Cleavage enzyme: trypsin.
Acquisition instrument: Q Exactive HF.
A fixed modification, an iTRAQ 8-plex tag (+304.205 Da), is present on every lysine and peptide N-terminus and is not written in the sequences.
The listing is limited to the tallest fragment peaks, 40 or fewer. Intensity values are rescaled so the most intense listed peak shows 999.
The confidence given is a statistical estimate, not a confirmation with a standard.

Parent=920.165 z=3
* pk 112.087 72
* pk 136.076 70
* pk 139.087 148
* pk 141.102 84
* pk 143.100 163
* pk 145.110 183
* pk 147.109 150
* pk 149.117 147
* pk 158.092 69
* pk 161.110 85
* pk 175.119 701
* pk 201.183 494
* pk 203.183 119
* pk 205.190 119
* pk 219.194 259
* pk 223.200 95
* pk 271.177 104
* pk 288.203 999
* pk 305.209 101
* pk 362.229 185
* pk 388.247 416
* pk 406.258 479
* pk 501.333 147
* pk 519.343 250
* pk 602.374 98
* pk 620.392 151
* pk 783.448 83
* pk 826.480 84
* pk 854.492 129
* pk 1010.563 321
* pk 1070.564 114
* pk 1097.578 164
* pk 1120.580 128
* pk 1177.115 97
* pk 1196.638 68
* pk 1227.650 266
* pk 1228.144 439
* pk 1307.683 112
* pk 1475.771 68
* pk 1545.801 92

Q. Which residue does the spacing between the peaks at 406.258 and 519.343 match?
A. A residue mass of 113.084, that of leucine or isoleucine (L/I), matches the observed gap of 113.085.

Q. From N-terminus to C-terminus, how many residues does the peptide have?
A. Peptide length = 23 residues.

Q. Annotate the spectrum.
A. 175.119 (y1), 288.203 (y2), 826.480 (y7), 1010.563 (y9), 1120.580 (y21²⁺), 1177.115 (y22²⁺), 406.258 (b1), 519.343 (b2), 620.392 (b3), 783.448 (b4), 854.492 (b5), 1097.578 (b7), 1196.638 (b8), 158.092 (y1-NH3), 271.177 (y2-NH3), 1545.801 (y15-NH3), 501.333 (b2-H2O), 602.374 (b3-H2O), 1307.683 (b10-NH3), 112.087 (imm(R-NH3)), 136.076 (imm(Y))

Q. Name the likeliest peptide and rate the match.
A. TITYANEVAGPGNRPSPAQLELR
P(correct): 99%

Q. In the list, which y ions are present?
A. y1, y2, y7, y9, y21 and y22.